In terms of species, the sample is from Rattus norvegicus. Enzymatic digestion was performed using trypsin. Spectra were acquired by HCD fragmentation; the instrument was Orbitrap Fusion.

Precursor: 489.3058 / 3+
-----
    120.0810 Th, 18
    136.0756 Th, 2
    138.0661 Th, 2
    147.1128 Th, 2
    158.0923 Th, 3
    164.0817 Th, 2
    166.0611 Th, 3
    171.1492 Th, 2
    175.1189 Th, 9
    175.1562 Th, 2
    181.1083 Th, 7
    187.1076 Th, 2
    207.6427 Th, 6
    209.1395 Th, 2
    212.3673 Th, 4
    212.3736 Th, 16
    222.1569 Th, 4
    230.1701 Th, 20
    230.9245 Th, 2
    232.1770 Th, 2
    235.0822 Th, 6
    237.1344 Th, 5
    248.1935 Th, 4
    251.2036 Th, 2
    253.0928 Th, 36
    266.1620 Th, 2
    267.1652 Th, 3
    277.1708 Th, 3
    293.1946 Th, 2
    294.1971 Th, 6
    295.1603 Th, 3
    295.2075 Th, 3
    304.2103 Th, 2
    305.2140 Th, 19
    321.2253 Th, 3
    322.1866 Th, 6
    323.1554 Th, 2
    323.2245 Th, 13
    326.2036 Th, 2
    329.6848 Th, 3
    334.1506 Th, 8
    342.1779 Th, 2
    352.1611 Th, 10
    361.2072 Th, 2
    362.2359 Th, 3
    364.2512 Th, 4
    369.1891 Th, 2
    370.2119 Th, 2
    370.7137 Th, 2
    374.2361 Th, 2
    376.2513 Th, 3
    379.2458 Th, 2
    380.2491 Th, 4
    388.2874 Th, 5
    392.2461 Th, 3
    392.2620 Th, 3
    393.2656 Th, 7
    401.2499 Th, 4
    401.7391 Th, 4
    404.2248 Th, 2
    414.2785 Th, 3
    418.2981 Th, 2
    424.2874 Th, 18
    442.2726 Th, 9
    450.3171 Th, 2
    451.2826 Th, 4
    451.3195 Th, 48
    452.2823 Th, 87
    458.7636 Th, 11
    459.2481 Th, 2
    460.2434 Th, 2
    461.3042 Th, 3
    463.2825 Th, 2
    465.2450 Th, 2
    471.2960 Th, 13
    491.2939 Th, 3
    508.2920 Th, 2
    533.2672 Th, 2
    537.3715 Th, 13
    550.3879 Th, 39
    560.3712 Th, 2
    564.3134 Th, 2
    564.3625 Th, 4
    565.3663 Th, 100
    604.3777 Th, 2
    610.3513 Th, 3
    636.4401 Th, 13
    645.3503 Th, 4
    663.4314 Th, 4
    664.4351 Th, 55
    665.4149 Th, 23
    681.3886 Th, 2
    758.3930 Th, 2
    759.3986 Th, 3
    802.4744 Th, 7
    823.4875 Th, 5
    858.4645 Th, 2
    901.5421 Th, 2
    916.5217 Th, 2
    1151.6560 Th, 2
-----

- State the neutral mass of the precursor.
  The expression (m/z − 1.00728) × 3 evaluates to 1464.896 Da.

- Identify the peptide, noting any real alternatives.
  [+304.2071]-FLVHDVK[+304.2071] (prob. 99%)

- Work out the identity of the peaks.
  120.0810	imm. F
209.1395	VH-CO internal
237.1344	VH internal
253.0928	HD internal
305.2140	whole tag
352.1611	VHD internal
392.2461	b4-H2O(2+)
401.2499	b4(2+)
401.7391	y4(2+)
424.2874	a1
442.2726	y5-H2O(2+)
451.3195	y1
452.2823	b1
458.7636	b5(2+)
465.2450	LVHD internal
537.3715	a2
550.3879	y2
565.3663	b2
636.4401	a3
664.4351	b3
665.4149	y3
802.4744	y4
901.5421	y5
916.5217	b5

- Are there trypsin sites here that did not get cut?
  No.

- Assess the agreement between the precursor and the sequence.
  Computed m/z 489.3056, giving +0.4 ppm error.